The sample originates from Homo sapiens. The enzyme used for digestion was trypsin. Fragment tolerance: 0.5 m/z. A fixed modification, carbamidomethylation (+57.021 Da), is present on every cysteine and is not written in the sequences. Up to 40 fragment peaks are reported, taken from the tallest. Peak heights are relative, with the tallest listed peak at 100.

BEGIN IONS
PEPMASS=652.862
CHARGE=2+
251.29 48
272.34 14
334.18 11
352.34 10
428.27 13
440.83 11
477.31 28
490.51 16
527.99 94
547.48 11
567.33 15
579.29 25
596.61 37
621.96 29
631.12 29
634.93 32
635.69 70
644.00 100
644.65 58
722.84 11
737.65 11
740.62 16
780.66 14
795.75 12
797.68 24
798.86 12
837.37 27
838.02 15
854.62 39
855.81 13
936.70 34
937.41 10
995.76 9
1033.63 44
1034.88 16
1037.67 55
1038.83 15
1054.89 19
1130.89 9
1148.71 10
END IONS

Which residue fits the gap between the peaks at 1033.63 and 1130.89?
Observed 97.26, residue mass 97.05, matched to proline (P).

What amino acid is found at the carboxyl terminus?
The residue is arginine (R).

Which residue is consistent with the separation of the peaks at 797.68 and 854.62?
The gap equals 56.94 and corresponds to glycine (G), which has a residue mass of 57.02.

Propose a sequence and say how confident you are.
LHTVGGPGSARPR [99%]

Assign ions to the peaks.
644.00 [parent-18^2]; 527.99 [y_11^2]; 251.29 [b_2]; 1033.63 [b_11]; 854.62 [y_9]; 596.61 [y_12^2]; 797.68 [y_8]; 1054.89 [y_11]; 740.62 [y_7]; 490.51 [b_5-18]; 272.34 [y_2]; 855.81 [y_9 iso1]; 798.86 [y_8 iso1]; 547.48 [b_6-18]; 334.18 [b_3-18]; 352.34 [b_3]; 1130.89 [b_12]